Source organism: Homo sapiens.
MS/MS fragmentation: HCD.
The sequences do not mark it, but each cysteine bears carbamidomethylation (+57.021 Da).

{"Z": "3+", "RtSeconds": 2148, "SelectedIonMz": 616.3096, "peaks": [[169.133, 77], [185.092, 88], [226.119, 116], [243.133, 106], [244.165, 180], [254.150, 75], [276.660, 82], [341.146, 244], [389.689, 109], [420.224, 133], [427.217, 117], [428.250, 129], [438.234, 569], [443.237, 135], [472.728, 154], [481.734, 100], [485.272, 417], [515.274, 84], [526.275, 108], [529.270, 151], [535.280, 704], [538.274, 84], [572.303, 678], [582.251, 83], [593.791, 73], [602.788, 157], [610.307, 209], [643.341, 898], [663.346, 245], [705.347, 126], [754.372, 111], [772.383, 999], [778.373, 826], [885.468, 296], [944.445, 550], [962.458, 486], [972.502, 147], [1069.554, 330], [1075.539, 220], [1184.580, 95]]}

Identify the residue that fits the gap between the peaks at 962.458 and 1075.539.
The separation is 113.081, consistent with leucine or isoleucine (L/I) at residue mass 113.084.

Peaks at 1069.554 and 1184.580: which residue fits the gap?
Peak-to-peak difference 115.026; matches aspartate (D), residue mass 115.027.

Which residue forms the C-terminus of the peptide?
K (lysine).

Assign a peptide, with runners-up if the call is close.
PVGPSPQDPSLEASGPSPK [almost certain]

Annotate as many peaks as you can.
772.383 -> y8 | 643.341 -> y7 | 778.373 -> b8 | 572.303 -> y6 | 438.234 -> b5 | 944.445 -> b10-H2O | 962.458 -> b10 | 485.272 -> y5 | 1069.554 -> y11 | 885.468 -> y9 | 663.346 -> b7 | 341.146 -> internal PQD | 1075.539 -> b11 | 610.307 -> precursor-H2O³⁺ | 244.165 -> y2 | 972.502 -> y10 | 443.237 -> y9²⁺ | 420.224 -> b5-H2O | 428.250 -> y4 | 705.347 -> y14²⁺ | 427.217 -> internal PSLE | 226.119 -> internal PQ | 754.372 -> y8-H2O | 526.275 -> y11-H2O²⁺ | 243.133 -> internal LE | 1184.580 -> y12 | 185.092 -> internal PS | 169.133 -> a2 | 254.150 -> b3

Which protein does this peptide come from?
SURP and G-patch domain-containing protein 2 (SUGP2, Q8IX01), residues 741 to 759.

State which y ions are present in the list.
y2, y4, y5, y6, y7, y8, y9, y10, y11, y12 and y14.

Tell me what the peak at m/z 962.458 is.
The signal at m/z 962.458 is annotated b10: the first 10 residues (PVGPSPQDPS), charge 1+.

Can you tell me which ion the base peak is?
Ion y8 is the peak at m/z 772.383: the last 8 residues (EASGPSPK), charge 1+.